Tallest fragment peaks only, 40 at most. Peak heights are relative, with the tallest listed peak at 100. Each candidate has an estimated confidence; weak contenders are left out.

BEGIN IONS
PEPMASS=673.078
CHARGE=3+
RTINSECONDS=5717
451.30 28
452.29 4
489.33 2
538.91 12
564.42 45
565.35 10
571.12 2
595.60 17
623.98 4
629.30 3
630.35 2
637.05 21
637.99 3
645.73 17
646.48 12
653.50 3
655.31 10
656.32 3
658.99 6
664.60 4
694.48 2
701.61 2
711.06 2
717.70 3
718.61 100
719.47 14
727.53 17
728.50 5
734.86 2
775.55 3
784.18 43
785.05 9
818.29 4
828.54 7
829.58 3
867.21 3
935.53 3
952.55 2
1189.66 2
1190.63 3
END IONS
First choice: [+304.2071]-YLIPDAVITYIK[+304.2071] (0.99)
Mods: a TMTpro tag on the N-terminus and a TMTpro tag on K12 | Calculated monoisotopic mass: 2016.2156 Da | Cleavages seen: 7 of 11 | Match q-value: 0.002 | Order taken from the database: Y1-I3, P4-A6
What each peak is: b10-H2O 2+ or y10 2+ at 718.61; y2 at 564.42; b11 2+ at 784.18; y1 at 451.30; b9-H2O 2+ at 637.05; b9 2+ at 645.73; b8 2+ at 595.60; y3 at 727.53; b7 2+ at 538.91; y2 isotope at 565.35; y4 at 828.54; y3 isotope at 728.50; y1 isotope at 452.29; y9-H2O 2+ at 653.50; y4 isotope at 829.58; b8 at 1189.66; b3 at 694.48; b6 2+ at 489.33

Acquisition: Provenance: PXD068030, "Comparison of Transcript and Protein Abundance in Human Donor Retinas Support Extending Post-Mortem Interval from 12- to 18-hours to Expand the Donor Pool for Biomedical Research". Derived from Homo sapiens. Experimental condition: material: retina (macular punch inferior to fovea); mixed in multiplex: post-mortem interval 12 h and 18 h, 7 donors; fraction: high pH fraction 33% acetonitrile. The enzyme used for digestion was trypsin. Fragment spectra were generated by CID and measured on Orbitrap Eclipse. Low-resolution MS/MS; allow 0.5 m/z on fragment masses.